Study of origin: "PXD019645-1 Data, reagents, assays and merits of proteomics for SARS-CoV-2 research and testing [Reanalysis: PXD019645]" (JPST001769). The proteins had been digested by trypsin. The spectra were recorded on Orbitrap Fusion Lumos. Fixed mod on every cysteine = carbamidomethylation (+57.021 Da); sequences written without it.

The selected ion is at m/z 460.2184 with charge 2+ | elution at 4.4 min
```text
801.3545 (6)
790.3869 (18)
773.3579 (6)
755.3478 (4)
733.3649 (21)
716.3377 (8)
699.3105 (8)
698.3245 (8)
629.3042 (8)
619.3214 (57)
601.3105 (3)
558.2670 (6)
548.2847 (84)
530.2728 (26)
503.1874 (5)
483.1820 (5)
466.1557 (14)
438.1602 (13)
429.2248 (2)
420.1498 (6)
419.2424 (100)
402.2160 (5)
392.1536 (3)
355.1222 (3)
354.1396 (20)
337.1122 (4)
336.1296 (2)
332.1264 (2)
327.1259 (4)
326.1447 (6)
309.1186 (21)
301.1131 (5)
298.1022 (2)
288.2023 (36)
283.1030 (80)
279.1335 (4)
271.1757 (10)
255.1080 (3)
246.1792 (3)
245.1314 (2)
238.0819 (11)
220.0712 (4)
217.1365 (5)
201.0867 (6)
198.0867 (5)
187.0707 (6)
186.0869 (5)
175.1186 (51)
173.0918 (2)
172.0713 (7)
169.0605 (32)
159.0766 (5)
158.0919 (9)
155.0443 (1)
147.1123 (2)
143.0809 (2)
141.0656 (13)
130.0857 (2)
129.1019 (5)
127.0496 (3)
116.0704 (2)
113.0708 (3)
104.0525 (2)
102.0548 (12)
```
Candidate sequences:
1) EGNAEMIR (confident, 99%)
Elemental formula: C36H62N12O14S; Monoisotopic mass: 918.4229 Da; Error: -0.7 ppm; Explained intensity: 78%; Cleavages seen: 7 of 7; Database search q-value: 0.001; Stretches of unproven order: none
Marked peaks: a1 (102.0548); imm M (104.0525); y1-NH3 (158.0919); a2 (159.0766); b2-H2O (169.0605); int GN (172.0713); int AE-CO (173.0918); y1 (175.1186); int NA (186.0869); b2 (187.0707); int AE (201.0867); int MI-CO (217.1365); int MI (245.1314); y2-NH3 (271.1757); b3-H2O (283.1030); y2 (288.2023); b3 (301.1131); int AEM (332.1264); b4-H2O (354.1396); b4-NH3 (355.1222); y3-NH3 (402.2160); y3 (419.2424); b5-H2O (483.1820); y4-H2O (530.2728); y4 (548.2847); y5-H2O (601.3105); y5 (619.3214); y6-NH3 (716.3377); y6 (733.3649); y7-NH3 (773.3579); y7 (790.3869)